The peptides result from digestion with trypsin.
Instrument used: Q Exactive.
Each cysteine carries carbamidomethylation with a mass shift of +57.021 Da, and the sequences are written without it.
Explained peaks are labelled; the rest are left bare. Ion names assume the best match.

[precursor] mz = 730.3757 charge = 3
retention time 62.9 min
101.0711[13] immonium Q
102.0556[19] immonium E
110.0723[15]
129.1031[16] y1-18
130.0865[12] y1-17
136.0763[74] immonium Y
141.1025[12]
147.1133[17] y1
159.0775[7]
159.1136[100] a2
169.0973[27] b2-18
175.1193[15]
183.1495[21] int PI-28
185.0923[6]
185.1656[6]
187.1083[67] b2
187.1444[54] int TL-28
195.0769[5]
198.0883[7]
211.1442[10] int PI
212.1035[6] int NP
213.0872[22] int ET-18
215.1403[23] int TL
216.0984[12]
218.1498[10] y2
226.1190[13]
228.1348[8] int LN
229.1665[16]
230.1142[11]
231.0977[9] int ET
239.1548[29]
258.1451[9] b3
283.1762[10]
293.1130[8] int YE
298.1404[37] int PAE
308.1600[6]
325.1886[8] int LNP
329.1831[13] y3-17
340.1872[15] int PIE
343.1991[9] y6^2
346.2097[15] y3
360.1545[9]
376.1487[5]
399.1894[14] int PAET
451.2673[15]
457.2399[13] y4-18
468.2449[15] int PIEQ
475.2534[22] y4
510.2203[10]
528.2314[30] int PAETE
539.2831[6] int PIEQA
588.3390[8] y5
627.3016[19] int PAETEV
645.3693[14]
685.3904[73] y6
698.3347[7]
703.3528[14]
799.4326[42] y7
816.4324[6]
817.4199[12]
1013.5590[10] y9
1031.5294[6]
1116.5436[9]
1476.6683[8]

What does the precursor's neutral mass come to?
The m/z less the proton mass (1.00728), all multiplied by 3, is 2188.105 Da.

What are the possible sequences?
{"SVAPAETEVYETLNPIEQAK": 0.99}